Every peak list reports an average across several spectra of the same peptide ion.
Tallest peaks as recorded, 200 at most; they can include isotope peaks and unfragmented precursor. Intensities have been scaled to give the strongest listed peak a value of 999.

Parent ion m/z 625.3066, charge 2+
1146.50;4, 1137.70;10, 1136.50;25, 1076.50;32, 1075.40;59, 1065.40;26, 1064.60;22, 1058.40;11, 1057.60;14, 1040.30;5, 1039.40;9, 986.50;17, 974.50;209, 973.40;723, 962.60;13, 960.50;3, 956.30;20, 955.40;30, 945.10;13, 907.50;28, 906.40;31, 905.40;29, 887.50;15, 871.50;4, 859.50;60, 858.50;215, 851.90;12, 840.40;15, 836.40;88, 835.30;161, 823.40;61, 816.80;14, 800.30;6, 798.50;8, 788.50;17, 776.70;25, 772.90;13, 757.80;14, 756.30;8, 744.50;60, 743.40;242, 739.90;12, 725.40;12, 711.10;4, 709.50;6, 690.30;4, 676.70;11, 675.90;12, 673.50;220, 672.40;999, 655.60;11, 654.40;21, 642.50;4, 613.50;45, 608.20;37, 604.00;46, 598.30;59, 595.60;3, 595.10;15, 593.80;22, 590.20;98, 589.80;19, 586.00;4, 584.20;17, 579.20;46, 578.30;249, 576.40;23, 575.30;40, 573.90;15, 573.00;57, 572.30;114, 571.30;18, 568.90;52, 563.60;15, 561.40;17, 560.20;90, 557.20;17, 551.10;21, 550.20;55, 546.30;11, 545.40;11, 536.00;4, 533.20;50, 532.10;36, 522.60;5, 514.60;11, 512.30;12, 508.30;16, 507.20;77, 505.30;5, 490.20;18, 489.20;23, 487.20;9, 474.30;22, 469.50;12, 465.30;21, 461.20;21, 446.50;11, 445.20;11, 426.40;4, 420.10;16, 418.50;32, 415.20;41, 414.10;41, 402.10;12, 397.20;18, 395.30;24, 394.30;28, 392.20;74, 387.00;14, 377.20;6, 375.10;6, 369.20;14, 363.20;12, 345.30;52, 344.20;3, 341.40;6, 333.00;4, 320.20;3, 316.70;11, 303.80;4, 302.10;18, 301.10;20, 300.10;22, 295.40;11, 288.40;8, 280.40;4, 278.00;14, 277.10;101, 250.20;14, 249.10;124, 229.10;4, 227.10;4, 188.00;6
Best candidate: LYDDAPTEGIR (99%)
PTMs: none; Elemental formula: C54H84N14O20; Theoretical neutral mass: 1248.5986 Da; Intensity explained: 65%; Bonds covered: 9 of 10; Source protein: Uncharacterized protein C11D3.14c (SPAC11D3.14c, Q10093); Position in protein: 41-51; Organism: Schizosaccharomyces pombe; Stretches of unproven order: G9-I10
Explained peaks: {"249.10": "a2", "277.10": "b2", "345.30": "y3", "392.20": "b3", "474.30": "y4", "489.20": "b4-H2O", "507.20": "b4", "508.30": "b4 isotope", "560.20": "b5-H2O", "568.90": "y10^2+", "575.30": "y5", "578.30": "b5", "579.20": "b5 isotope", "654.40": "y6-H2O", "655.60": "y6-H2O isotope", "672.40": "y6", "673.50": "y6 isotope", "743.40": "y7", "744.50": "y7 isotope", "858.50": "y8", "859.50": "y8 isotope", "905.40": "b8", "955.40": "y9-H2O", "956.30": "y9-H2O isotope", "973.40": "y9", "974.50": "y9 isotope", "1075.40": "b10", "1076.50": "b10 isotope", "1136.50": "y10", "1137.70": "y10 isotope"}

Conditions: Origin (species): Schizosaccharomyces pombe. MS/MS fragmentation: CID. Expect fragment mass errors of up to 0.5 m/z.